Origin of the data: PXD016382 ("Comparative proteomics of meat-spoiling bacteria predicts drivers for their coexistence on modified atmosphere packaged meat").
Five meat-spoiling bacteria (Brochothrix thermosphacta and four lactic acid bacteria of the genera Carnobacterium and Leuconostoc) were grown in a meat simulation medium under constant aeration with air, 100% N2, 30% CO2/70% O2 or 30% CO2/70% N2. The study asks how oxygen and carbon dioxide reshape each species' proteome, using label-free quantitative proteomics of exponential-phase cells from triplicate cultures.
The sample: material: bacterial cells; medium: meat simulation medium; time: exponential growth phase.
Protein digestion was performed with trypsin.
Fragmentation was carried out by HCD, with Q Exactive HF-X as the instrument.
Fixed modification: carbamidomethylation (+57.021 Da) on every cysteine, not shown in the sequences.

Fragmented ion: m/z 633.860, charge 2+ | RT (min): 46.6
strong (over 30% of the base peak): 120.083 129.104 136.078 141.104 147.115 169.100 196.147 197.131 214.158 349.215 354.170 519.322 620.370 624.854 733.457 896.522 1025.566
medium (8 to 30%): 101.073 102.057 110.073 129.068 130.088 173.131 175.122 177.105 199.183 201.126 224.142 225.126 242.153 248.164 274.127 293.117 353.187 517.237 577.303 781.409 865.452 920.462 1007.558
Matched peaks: y1 (147.115), y2 (248.164), y3 (349.215), y5 (519.322), y6 (620.370), y7 (733.457), y8 (896.522), y9 (1025.566), b2 (242.153), y1-H2O (129.104), y1-NH3 (130.088), y9-H2O (1007.558), b2-H2O (224.142), b2-NH3 (225.126), b3-H2O (353.187), b3-NH3 (354.170), b4-NH3 (517.237), a1 (101.073), a2 (214.158), parent-H2O^2 (624.854), internal EY (293.117), imm. E (102.057), imm. Y (136.078)
Best hit: QIEYLTGITTK 99%
Mods: none | Molecular formula: C57H95N13O19 | Protein's organism: Carnobacterium maltaromaticum | Order not fixed by the main ion series: Q1-I2, G7-I8